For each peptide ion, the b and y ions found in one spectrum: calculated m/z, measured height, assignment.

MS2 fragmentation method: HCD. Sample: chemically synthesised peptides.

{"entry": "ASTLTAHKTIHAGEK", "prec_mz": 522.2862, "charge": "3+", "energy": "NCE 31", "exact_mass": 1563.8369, "masses": [147.113,159.076,333.177,404.214,510.783,541.273,546.301,596.825,653.367,654.357,703.891,747.407,755.405,883.500], "heights": [39,19,14,12,31,14,28,80,57,13,100,52,14,11], "assignment": ["y1","b2","y3","y4","y9 2+","y5","y10 2+","y11 2+","y12 2+","y6","y13 2+","y14 2+","y7","y8"]}

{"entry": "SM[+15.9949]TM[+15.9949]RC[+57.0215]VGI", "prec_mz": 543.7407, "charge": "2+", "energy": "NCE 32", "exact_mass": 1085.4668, "masses": [132.102,189.123,235.075,288.192,320.133,336.122,400.148,449.683,478.193,604.324,639.259,751.359,799.290,852.407,898.358,955.379], "heights": [30,62,59,9,7,8,39,6,9,22,14,22,33,100,32,31], "assignment": ["y1","y2","b2","y3","b5 2+","b3","b6 2+","b7 2+","b8 2+","y5","b5","y6","b6","y7","b7","b8"]}

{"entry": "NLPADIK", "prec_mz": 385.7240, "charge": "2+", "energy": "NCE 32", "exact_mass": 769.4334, "masses": [147.113,228.134,260.197,272.160,375.224,446.261,543.314,656.398], "heights": [27,11,63,25,17,24,100,2], "assignment": ["y1","b2","y2","y5 2+","y3","y4","y5","y6"]}

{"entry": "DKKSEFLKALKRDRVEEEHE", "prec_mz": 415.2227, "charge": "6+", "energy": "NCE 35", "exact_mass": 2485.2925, "masses": [148.060,244.129,285.119,294.653,326.187,368.187,372.224,414.162,424.729,430.259,442.885,459.256,480.579,488.777,504.258,524.295,546.957,584.651,588.299,633.674,735.367,755.884,848.451,876.474], "heights": [98,9,17,2,2,7,4,5,2,2,9,4,22,3,100,2,36,13,6,5,6,3,2,2], "assignment": ["y1","b2","y2","b5 2+","b8 3+","b6 2+","b3","y3","b7 2+","b11 3+","y10 3+","b4","y11 3+","b8 2+","y12 3+","b9 2+","y13 3+","y14 3+","b5","y15 3+","b6","y12 2+","b7","y14 2+"]}

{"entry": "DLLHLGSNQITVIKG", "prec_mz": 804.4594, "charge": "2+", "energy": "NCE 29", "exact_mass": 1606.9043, "masses": [204.134,229.118,317.218,342.202,416.287,479.261,489.754,517.334,546.296,592.345,596.820,630.419,633.862,646.354,649.367,690.404,702.896,736.399,746.946,758.477,850.442,872.520,959.552,978.500,1016.573,1091.584,1129.658,1192.632,1266.716,1291.700,1404.785], "heights": [75,23,43,7,15,81,18,22,10,59,38,3,100,10,10,27,4,7,11,3,9,4,9,27,78,28,48,16,17,31,24], "assignment": ["y2","b2","y3","b3","y4","b4","b9 2+","y5","b10 2+","b5","b11 2+","y6","y12 2+","b12 2+","b6","y13 2+","b13 2+","b7","y14 2+","y7","b8","y8","y9","b9","y10","b10","y11","b11","y12","b12","b13"]}

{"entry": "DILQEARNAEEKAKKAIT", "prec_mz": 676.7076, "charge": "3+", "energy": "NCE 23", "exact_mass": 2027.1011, "masses": [120.066,229.118,233.150,342.202,380.258,432.282,444.779,470.746,506.265,509.301,560.377,570.786,599.304,601.841,631.414,670.341,699.355,715.410,734.873,759.509,779.931,798.921,843.960,862.968,898.487,900.502,955.029,1140.564,1269.607], "heights": [36,71,63,34,33,16,100,16,18,14,18,20,57,11,39,96,18,31,20,11,37,21,67,27,66,58,56,38,19], "assignment": ["y1","b2","y2","b3","y7 2+","y4","y8 2+","b8 2+","b9 2+","y9 2+","y5","b10 2+","b5","y11 2+","y6","b6","b12 2+","y13 2+","b13 2+","y7","y14 2+","b14 2+","y15 2+","b15 2+","b16 2+","y16 2+","b17 2+","b10","b11"]}

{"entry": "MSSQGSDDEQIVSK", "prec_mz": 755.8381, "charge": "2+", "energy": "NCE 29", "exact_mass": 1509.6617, "masses": [147.113,219.080,234.145,333.213,434.170,446.297,574.356,603.286,646.802,703.398,818.425,933.452,1020.484,1077.506,1205.564,1292.596,1379.629], "heights": [18,29,58,40,7,18,7,18,9,12,17,21,34,100,9,21,10], "assignment": ["y1","b2","y2","y3","b4","y4","y5","y11 2+","y12 2+","y6","y7","y8","y9","y10","y11","y12","y13"]}

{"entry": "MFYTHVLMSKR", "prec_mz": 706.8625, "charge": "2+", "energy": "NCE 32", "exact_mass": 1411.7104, "masses": [175.119,279.116,303.214,390.246,435.753,442.180,486.276,521.286,567.808,634.370,641.342,680.286,733.439,779.354,870.498,971.545,1134.609,1281.677], "heights": [37,34,23,100,31,11,19,15,22,55,17,12,57,9,47,42,31,7], "assignment": ["y1","b2","y2","y3","y7 2+","b3","y8 2+","y4","y9 2+","y5","y10 2+","b5","y6","b6","y7","y8","y9","y10"]}

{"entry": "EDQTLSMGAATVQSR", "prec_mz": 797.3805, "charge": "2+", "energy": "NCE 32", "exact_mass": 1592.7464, "masses": [245.077,373.135,390.210,474.183,587.267,590.326,661.363,732.400,789.421,920.462,1007.494,1120.578,1221.626], "heights": [7,7,11,6,7,10,14,14,60,36,100,22,17], "assignment": ["b2","b3","y3","b4","b5","y5","y6","y7","y8","y9","y10","y11","y12"]}

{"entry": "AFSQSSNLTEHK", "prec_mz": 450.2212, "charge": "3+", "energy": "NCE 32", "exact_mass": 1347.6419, "masses": [147.113,207.111,219.113,257.635,284.172,306.145,413.214,414.714,458.230,514.262,522.259,565.775,627.346,639.310,741.389,828.421,915.453], "heights": [28,22,37,2,73,4,16,3,15,77,3,24,32,3,24,30,100], "assignment": ["y1","y3 2+","b2","y4 2+","y2","b3","y3","y7 2+","y8 2+","y4","y9 2+","y10 2+","y5","y11 2+","y6","y7","y8"]}

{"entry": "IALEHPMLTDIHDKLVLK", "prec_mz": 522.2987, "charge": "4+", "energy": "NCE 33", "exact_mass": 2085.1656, "masses": [147.113,185.128,260.197,359.265,426.769,483.311,553.980,591.348,600.444,634.689,647.890,658.368,661.367,713.410,715.471,761.937,807.919,830.466,852.530,1080.641,1121.566,1181.689], "heights": [68,42,29,6,39,52,26,17,8,30,19,60,7,7,29,100,15,19,17,6,7,6], "assignment": ["y1","b2","y2","y3","y7 2+","y8 2+","y14 3+","y10 2+","y5","y16 3+","y11 2+","y17 3+","b6","y12 2+","y6","y13 2+","b14 2+","y14 2+","y7","y9","b10","y10"]}

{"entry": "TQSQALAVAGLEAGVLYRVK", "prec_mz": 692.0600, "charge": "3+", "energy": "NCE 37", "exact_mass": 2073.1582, "masses": [147.113,230.114,246.181,317.146,339.719,402.282,417.763,445.204,516.241,565.346,574.345,602.856,629.325,638.375,678.430,687.909,700.362,723.427,777.498,779.969,799.431,815.488,834.520,905.557,923.033,927.489,1034.599,1147.683,1204.705,1275.742,1374.810,1445.848,1558.932], "heights": [13,100,5,16,5,15,3,4,8,32,2,9,6,13,48,9,15,9,21,5,3,5,69,75,3,4,54,22,63,76,30,28,6], "assignment": ["y1","b2","y2","b3","y5 2+","y3","y7 2+","b4","b5","y4","y10 2+","y11 2+","b6","y12 2+","y5","y13 2+","b7","y14 2+","y6","y15 2+","b8","y16 2+","y7","y8","y18 2+","b10","y9","y10","y11","y12","y13","y14","y15"]}

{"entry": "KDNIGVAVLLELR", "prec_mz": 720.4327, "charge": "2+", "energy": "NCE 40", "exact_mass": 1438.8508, "masses": [175.119,244.129,288.203,358.172,399.229,417.246,471.256,512.313,528.278,530.330,627.346,643.414,698.383,742.482,797.452,813.519,910.536,912.588,969.609,1082.693,1196.736,1311.763], "heights": [34,19,47,13,1,6,6,1,3,8,3,14,2,16,3,49,1,17,100,16,16,17], "assignment": ["y1","b2","y2","b3","b8 2+","y3","b4","b10 2+","b5","y4","b6","y5","b7","y6","b8","y7","b9","y8","y9","y10","y11","y12"]}